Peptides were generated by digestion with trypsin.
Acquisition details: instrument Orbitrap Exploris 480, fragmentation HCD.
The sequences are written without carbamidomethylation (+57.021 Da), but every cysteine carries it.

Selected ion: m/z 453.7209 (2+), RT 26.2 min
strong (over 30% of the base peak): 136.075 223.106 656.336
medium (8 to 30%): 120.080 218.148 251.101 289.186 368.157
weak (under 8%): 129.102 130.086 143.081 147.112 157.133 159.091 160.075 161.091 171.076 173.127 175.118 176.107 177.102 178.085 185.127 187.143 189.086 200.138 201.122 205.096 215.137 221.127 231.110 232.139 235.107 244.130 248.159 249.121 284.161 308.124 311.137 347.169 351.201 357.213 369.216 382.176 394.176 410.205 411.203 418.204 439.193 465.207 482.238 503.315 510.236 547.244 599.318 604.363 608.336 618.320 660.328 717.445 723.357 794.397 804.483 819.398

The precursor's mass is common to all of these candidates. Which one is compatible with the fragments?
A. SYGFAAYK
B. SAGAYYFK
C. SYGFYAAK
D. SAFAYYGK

Choice C (SYGFYAAK). b and y ions matched to peaks: 7 for A, 3 for B, 9 for C and 3 for D.

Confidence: 0.99
Peak annotations:
- a2, 223.106
- y6, 656.336
- immonium Y, 136.075
- internal YGF, 368.157
- immonium F, 120.080
- y2, 218.148
- y3, 289.186
- b2, 251.101
- internal GFYA, 439.193
- y1, 147.112
- y1-18, 129.102
- y5, 599.318
- y1-17, 130.086
- y7^2+, 410.205
- internal GF, 205.096
- internal GF-28, 177.102
- y7, 819.398
- internal AA, 143.081
- b3, 308.124
- y2-18, 200.138
- internal YA, 235.107
- y2-17, 201.122
- internal FY, 311.137
- internal FYA, 382.176